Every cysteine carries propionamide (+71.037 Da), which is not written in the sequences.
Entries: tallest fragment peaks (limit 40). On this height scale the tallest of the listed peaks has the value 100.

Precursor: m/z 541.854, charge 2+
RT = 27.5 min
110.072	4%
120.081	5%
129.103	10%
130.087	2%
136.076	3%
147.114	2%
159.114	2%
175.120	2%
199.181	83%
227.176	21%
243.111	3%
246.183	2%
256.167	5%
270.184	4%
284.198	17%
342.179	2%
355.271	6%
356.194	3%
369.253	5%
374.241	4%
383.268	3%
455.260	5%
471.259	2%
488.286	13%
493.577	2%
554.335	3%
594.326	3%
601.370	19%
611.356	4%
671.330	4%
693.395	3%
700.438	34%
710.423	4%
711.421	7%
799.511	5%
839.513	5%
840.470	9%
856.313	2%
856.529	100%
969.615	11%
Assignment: IIGVVLNQVK, probability 0.99
Formula: C50H91N13O13 | Theoretical neutral mass: 1081.6859 Da | Explained intensity: 85% | Precursor neutral mass: 1081.693 Da
Assigned peaks:
129.10  y(1)-H2O
130.09  y(1)-NH3
147.11  y(1)
199.18  a(2)
227.18  b(2)
243.11  NQ internal
246.18  y(2)
256.17  GVV internal
270.18  IGV internal
284.20  b(3)
342.18  NQV internal
355.27  a(4)
356.19  LNQ internal
369.25  IGVV internal
374.24  y(3)
383.27  b(4)
455.26  VLNQ internal
471.26  y(4)-NH3
488.29  y(4)
601.37  y(5)
700.44  y(6)
799.51  y(7)
856.53  y(8)
969.62  y(9)

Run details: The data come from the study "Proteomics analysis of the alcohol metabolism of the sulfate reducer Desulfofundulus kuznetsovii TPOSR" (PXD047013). Organism: Desulfofundulus sp. TPOSR. Conditions of this sample: strain: TPOSR (DSM 110707); genome: GCF_011393055.1; material: cells; treatment: lactate (20 mM) as electron donor; time: mid-exponential phase. The proteins underwent trypsin digestion. Tandem mass spectra were obtained on Orbitrap Exploris 480 by means of HCD fragmentation.